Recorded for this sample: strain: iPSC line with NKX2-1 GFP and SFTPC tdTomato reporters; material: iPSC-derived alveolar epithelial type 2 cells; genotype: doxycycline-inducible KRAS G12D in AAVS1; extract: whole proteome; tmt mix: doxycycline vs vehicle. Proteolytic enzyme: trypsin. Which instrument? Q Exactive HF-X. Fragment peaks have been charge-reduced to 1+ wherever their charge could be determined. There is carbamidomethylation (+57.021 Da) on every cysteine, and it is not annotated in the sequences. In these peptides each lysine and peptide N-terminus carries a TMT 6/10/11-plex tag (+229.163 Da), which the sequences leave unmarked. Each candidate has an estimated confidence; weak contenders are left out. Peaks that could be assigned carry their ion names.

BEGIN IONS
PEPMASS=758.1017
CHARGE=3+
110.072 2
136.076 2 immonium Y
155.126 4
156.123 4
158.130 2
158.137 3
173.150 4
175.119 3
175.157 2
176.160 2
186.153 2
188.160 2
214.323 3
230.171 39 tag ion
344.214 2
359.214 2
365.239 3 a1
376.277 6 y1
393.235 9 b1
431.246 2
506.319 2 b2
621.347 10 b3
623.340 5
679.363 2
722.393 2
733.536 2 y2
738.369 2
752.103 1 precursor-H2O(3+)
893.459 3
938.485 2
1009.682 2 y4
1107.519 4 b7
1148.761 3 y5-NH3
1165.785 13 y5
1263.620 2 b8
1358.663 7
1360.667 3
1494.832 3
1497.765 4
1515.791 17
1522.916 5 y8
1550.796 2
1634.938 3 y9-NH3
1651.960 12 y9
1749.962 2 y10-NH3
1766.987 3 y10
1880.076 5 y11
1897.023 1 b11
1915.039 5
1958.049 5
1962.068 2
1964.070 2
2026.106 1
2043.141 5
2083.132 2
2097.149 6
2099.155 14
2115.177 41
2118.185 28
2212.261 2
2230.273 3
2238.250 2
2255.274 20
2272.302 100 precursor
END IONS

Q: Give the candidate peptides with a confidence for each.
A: YIDENQDRYIKK (very strong, 99%)